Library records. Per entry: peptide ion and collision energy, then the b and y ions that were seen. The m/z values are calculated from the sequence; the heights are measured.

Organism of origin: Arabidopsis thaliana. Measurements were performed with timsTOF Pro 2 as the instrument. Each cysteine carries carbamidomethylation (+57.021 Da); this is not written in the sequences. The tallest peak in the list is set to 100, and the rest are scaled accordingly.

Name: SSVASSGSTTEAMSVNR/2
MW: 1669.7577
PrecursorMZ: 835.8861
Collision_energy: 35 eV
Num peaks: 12
345.1768 99 b_4
388.2303 71 y_3
475.2623 98 y_4
519.2409 7 b_6
606.3028 88 y_5
677.3399 58 y_6
907.4302 33 y_8
1008.4778 95 y_9
1095.5099 40 y_10
1152.5314 100 y_11
1239.5634 33 y_12
1326.5955 54 y_13

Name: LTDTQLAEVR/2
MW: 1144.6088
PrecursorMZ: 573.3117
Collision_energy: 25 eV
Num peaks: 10
215.1390 93 b_2
403.2299 98 y_3
474.2671 19 y_4
587.3511 62 y_5
672.3563 64 b_6
715.4097 94 y_6
743.3934 100 b_7
816.4574 74 y_7
931.4843 28 y_8
1032.5320 70 y_9

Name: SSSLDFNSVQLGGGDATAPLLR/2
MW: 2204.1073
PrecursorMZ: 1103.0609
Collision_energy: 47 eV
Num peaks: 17
288.2030 48 y_2
498.3398 48 y_4
569.3770 49 y_5
637.2828 36 b_6
670.4246 9 y_6
741.4617 100 y_7
751.3257 18 b_7
838.3577 32 b_8
913.5101 8 y_9
970.5316 31 y_10
1027.5531 46 y_11
1065.4847 38 b_10
1140.6372 23 y_12
1178.5688 28 b_11
1235.5902 35 b_12
1268.6957 35 y_13
1367.7642 22 y_14

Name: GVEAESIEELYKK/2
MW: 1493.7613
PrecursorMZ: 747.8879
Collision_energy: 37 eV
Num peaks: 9
275.2078 46 y_2
286.1397 87 b_3
357.1768 100 b_4
486.2195 93 b_5
680.3978 18 y_5
809.4404 48 y_6
1009.5565 71 y_8
1138.5990 54 y_9
1209.6361 38 y_10

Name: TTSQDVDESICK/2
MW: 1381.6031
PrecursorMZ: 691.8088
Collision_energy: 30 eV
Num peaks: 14
307.1435 57 y_2
418.1932 24 b_4
420.2275 16 y_3
507.2596 80 y_4
533.2202 100 b_5
636.3021 67 y_5
751.3291 51 y_6
850.3975 63 y_7
876.3582 35 b_8
965.4244 29 y_8
1076.4742 19 b_10
1093.4830 41 y_9
1180.5150 60 y_10
1281.5627 70 y_11

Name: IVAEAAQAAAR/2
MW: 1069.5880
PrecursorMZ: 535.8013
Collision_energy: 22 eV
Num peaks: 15
317.1932 42 y_3
388.2303 38 y_4
413.2395 28 b_4
484.2766 30 b_5
516.2889 44 y_5
555.3137 9 b_6
587.3260 78 y_6
658.3631 46 y_7
683.3723 31 b_7
754.4094 25 b_8
787.4057 30 y_8
825.4465 23 b_9
858.4428 100 y_9
896.4836 19 b_10
957.5112 36 y_10

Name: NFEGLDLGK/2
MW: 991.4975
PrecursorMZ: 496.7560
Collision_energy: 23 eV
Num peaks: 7
317.2183 64 y_3
391.1612 46 b_3
432.2453 75 y_4
545.3293 21 y_5
602.3508 100 y_6
731.3934 52 y_7
846.3992 45 b_8

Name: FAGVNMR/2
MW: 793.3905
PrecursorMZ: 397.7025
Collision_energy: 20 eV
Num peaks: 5
306.1594 32 y_2
420.2024 84 y_3
519.2708 56 y_4
576.2922 100 y_5
647.3293 82 y_6